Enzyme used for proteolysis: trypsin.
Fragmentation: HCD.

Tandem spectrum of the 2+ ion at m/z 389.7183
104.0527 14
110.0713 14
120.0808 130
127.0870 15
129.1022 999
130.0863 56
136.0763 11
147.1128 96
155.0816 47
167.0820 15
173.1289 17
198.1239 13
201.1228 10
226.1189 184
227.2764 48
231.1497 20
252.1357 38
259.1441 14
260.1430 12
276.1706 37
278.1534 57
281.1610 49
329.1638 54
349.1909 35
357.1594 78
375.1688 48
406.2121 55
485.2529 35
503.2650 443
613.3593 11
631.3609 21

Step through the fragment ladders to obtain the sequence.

Converting the precursor at m/z 389.7183 (2+) to neutral mass gives 777.422 Da.

y fragments, read from the C-terminus, starting with one water and one proton (19.018):
y1 147.1128: +128.0950 = K
y2 278.1534: +131.0406 = M
y3 349.1909: +71.0375 = A
y4 406.2121: +57.0212 = G
y5 503.2650: +97.0529 = P
y6 631.3609: +128.0959 = K
From the final y ion to the full peptide (MH+): 147.07 = F

Peptide match FKPGAMK; calc. mass 777.421 Da.

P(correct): 99%
Annotation: 147.1128 y1 | 278.1534 y2 | 349.1909 y3 | 406.2121 y4 | 503.2650 y5 | 252.1357 y5²⁺ | 631.3609 y6 | 276.1706 b2 | 129.1022 y1-H2O | 130.0863 y1-NH3 | 260.1430 y2-H2O | 259.1441 b2-NH3 | 226.1189 int(PGA) | 357.1594 int(PGAM) | 104.0527 immonium M | 120.0808 immonium F